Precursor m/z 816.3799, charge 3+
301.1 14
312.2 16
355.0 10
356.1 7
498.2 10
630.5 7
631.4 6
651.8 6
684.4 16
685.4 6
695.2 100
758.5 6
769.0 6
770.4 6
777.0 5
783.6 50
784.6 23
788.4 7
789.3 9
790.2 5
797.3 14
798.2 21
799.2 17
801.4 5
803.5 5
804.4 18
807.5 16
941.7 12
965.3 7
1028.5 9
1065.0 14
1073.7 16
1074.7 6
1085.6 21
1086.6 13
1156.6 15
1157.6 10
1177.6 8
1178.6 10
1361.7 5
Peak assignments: 301.1 (b2), 312.2 (y2), 498.2 (y4), 684.4 (y6), 685.4 (y6 isotope), 789.3 (b7), 790.2 (b7 isotope), 941.7 (y9), 1028.5 (y10), 1065.0 (y22-17(2+) or y22-18(2+)), 1073.7 (y22(2+)), 1085.6 (y11), 1086.6 (y11 isotope), 1156.6 (y12), 1157.6 (y12 isotope), 1177.6 (b11), 1361.7 (b13)
Putative peptide: HYTDSGQTTADLAGSGSLSVADHR via the M+1 peak
Confidence in the match: 90%
Modified residues: none; Neutral mass: 2446.118 Da (M+1 peak)

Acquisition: Species of origin: Cutibacterium granulosum DSM 20700. Digest: trypsin. Instrument used: Orbitrap Fusion Lumos. Fragmentation used: CID. MS2 resolution: low (0.5 m/z tolerance).